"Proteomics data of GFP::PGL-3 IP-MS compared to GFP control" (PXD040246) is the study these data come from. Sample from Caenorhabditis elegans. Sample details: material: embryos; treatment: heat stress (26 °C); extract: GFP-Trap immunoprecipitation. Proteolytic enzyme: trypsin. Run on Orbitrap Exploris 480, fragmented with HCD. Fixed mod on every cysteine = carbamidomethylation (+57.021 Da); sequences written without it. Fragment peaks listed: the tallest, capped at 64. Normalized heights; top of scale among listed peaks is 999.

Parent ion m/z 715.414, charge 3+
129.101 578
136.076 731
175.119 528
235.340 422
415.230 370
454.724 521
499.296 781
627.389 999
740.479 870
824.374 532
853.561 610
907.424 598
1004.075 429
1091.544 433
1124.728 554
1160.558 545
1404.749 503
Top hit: HGLEINNEIASLLIKPVQR
Est. probability: 0.99
Formula: C95H162N28O28
Calculated monoisotopic mass: 2143.2113 Da
Labelled peaks: y1 = 175.119; y4 = 499.296; y5 = 627.389; y6 = 740.479; y7 = 853.561; b8 = 907.424; y18^2+ = 1004.075; b10 = 1091.544; y10 = 1124.728; b11-18 = 1160.558; b13 = 1404.749